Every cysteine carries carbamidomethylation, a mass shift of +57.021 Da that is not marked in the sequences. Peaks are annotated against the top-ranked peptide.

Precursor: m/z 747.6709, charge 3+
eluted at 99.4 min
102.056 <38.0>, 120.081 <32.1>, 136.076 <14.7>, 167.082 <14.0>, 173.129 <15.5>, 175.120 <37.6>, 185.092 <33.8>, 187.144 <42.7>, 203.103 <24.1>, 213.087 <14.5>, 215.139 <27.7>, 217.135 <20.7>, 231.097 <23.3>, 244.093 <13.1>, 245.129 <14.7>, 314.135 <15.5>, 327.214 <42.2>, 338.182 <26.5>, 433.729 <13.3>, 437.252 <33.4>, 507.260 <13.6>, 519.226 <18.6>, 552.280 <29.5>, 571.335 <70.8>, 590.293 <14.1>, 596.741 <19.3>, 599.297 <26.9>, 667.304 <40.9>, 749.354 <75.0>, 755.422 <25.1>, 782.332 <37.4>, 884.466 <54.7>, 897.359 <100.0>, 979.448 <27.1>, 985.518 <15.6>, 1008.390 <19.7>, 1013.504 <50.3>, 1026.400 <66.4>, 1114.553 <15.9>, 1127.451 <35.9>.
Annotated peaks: 102.056 = immonium E, 120.081 = immonium F, 136.076 = immonium Y, 167.082 = int(PS-18), 175.120 = y1, 185.092 = int(PS), 203.103 = int(TT), 213.087 = int(ET-18), 217.135 = int(PF-28), 231.097 = int(ET), 245.129 = int(PF), 314.135 = int(PSE), 327.214 = b3, 338.182 = y2, 433.729 = b8-18^2, 437.252 = y3, 507.260 = b9^2, 552.280 = y4, 571.335 = b5, 599.297 = b11-18^2, 667.304 = y5, 755.422 = b7, 782.332 = y6, 884.466 = b8, 897.359 = y7, 1008.390 = y8-18, 1013.504 = b9, 1026.400 = y8, 1114.553 = b10, 1127.451 = y9
Match: GIRPFPSEETTEN(+0.98)DDDVYR
Estimated confidence: very high, 99%
Lower-ranked matches: none
PTMs: deamidation on N13; Formula: C95H141N25O38; Monoisotopic mass: 2239.9869 Da; Mass error: +1.8 ppm; Bonds covered: 14 of 18; Source protein: Guanine nucleotide exchange factor VAV2 (VAV2, P52735); Position in protein: 125-143; Neutral mass: 2239.991 Da

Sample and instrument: The sample originates from Homo sapiens. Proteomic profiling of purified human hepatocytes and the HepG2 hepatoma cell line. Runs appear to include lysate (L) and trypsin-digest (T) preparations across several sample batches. Recorded for this sample: method: Q Exactive, LC-MS/MS. Proteins were proteolysed with trypsin. Fragmented by HCD.